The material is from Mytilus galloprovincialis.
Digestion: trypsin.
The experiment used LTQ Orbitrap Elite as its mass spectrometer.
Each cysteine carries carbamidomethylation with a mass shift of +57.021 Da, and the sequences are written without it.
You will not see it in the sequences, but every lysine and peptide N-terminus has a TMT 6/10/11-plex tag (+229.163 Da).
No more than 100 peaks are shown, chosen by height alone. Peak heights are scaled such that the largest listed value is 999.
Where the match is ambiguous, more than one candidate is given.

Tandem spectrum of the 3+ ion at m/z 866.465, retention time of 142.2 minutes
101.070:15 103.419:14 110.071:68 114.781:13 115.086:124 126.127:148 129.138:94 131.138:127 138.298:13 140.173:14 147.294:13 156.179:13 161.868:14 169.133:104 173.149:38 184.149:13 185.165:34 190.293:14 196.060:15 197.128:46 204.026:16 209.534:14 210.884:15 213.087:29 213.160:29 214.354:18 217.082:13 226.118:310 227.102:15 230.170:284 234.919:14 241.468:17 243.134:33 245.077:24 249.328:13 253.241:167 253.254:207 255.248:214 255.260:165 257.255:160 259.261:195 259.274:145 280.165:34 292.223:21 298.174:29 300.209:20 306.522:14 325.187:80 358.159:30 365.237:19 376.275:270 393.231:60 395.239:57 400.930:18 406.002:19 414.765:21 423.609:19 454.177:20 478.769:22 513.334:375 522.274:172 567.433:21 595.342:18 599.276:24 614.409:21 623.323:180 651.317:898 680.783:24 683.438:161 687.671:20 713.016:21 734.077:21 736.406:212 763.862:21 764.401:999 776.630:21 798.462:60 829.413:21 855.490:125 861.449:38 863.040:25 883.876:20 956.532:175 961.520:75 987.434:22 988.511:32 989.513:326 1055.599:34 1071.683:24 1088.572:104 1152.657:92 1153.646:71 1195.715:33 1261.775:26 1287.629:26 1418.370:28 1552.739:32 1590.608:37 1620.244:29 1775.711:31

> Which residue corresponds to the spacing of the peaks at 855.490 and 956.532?
Taking the difference yields 101.042, in agreement with threonine (T), residue mass 101.048.

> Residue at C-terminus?
That is lysine (K).

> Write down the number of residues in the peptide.
19 residues.

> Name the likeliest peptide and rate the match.
YEEIPQVLEDPVTGDGIHK
Probability: 0.99

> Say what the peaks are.
764.401 = b4; 651.317 = b3; 513.334 = y2; 989.513 = b6; 226.118 = int. PQ; 230.170 = tag ion; 376.275 = y1; 736.406 = a4; 623.323 = a3; 956.532 = y7; 522.274 = b2; 683.438 = y4; 126.127 = reporter ion; 131.138 = reporter ion; 855.490 = y6; 1088.572 = b7; 169.133 = int. PV-CO; 129.138 = reporter ion; 1152.657 = y9; 325.187 = int. PQV; 961.520 = a6; 110.071 = Imm-H; 393.231 = b1; 798.462 = y5; 197.128 = int. PV; 861.449 = b5; 185.165 = int. VL-CO; 1055.599 = y8; 280.165 = int. PVT-H2O; 243.134 = int. EI; 358.159 = int. LED; 213.087 = int. DP; 213.160 = int. VL; 298.174 = int. PVT; 245.077 = int. ED; 478.769 = y7++; 365.237 = a1; 101.070 = Imm-Q; 217.082 = int. ED-CO